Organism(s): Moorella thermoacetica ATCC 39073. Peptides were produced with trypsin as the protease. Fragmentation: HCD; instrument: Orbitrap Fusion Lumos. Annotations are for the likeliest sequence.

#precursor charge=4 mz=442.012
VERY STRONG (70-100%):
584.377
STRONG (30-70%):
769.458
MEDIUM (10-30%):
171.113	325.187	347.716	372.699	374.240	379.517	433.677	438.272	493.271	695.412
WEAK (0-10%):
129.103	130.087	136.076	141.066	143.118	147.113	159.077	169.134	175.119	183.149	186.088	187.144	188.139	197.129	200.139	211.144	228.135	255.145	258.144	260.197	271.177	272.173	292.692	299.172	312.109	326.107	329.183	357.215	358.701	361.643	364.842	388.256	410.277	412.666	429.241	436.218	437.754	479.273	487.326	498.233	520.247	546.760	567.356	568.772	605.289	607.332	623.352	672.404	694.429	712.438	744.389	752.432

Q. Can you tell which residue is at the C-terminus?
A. Lysine, i.e. K.

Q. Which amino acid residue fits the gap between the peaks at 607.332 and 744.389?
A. The match is histidine (H): gap 137.057, residue mass 137.059.

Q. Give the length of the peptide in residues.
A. Number of residues: 15.

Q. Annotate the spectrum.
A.
y1	147.11
y3	388.26
y4	487.33
y5	584.38
y5++	292.69
b5	607.33
b6	744.39
b6++	372.70
b7++	429.24
b8++	493.27
b8+++	329.18
y1-H2O	129.10
y1-NH3	130.09
y2-NH3	258.14
y5-NH3	567.36
p-NH3++++	437.75
int(QPV)	325.19
int(LQPV)	438.27

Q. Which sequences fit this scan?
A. RHEALHLQPVPVIQK
Confidence: 0.99
Probably co-isolated: LGQPLNIK/2 at m/z 441.77, with b2 171.11, y2 260.20, b3 299.17, y3 374.24, b6 623.35, y6 712.44, y7 769.46